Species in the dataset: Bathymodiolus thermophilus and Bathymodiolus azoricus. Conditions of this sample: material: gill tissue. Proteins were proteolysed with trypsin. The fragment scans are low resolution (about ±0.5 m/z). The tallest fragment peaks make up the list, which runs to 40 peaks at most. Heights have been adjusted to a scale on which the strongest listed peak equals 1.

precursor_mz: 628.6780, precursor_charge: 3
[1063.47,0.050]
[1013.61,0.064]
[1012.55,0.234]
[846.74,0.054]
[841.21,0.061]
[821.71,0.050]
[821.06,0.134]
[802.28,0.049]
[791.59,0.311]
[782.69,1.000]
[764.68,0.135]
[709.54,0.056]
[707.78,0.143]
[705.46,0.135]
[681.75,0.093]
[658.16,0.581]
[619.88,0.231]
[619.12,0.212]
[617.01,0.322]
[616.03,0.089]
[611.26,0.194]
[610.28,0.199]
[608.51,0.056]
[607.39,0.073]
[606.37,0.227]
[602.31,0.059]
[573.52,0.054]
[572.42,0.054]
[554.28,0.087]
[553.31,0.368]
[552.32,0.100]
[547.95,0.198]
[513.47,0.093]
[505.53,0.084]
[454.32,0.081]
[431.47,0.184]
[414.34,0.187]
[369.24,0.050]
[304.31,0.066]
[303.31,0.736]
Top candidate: QDLNVPIKDGVVTSDKR
Confidence: 99%
Modified residues: none | Chemical formula: C80H138N24O28 | Calculated mass: 1883.0112 Da | Matched intensity: 59% | Bond coverage: 10 of 16 | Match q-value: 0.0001
Interpreted peaks: y2 at 303.31, y10^3+ at 369.24, y8^2+ at 431.47, b4-NH3 at 454.32, y4 at 505.53, y15^3+ at 547.95, b5-H2O at 552.32, y5 at 606.37, y5 M+1 at 607.39, y12^2+ at 658.16, y6 at 705.46, y13^2+ at 707.78, y14^2+ at 764.68, b15-H2O^2+ at 782.69, b15^2+ at 791.59, y15^2+ at 821.06, b16-H2O^2+ at 846.74